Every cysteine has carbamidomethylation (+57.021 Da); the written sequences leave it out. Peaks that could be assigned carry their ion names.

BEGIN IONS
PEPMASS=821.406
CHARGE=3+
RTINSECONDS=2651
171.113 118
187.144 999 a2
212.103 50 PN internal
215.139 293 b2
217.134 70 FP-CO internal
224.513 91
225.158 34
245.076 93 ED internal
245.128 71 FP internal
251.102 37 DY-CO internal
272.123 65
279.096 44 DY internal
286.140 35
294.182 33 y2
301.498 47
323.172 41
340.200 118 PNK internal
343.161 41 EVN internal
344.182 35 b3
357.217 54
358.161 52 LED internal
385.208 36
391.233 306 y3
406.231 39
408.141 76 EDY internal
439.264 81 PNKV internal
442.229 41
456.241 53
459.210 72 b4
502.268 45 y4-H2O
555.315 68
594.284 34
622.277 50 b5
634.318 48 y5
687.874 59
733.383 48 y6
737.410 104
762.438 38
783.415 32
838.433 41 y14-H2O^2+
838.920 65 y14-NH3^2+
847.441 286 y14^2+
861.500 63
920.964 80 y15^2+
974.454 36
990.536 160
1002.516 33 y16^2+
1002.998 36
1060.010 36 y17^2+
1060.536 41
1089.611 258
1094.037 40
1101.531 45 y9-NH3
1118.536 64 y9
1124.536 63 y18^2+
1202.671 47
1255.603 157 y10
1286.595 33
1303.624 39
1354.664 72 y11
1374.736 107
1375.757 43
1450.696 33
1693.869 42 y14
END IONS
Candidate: TLEDYFPNKVHQQEVNEPFK
Conf.: firm, 99%
Monoisotopic mass: 2461.1914 Da
Share of listed intensity explained: 65%
Bonds covered: 12 of 19
Source protein: Small ribosomal subunit protein uS9 (rpsI, A0ABY6IA84)
Residues: 73-92
Species: Streptomyces peucetius
Precursor neutral mass: 2461.196 Da
Order not shown by the fragments: T1-L2, P7-K9, Q12-E14, N16-E17, F19-K20

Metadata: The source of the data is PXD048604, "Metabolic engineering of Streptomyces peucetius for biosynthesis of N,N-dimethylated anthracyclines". Species of origin: Streptomyces peucetius subsp. caesius. The sample was digested using trypsin. Fragment spectra were generated by HCD and measured on Q Exactive HF.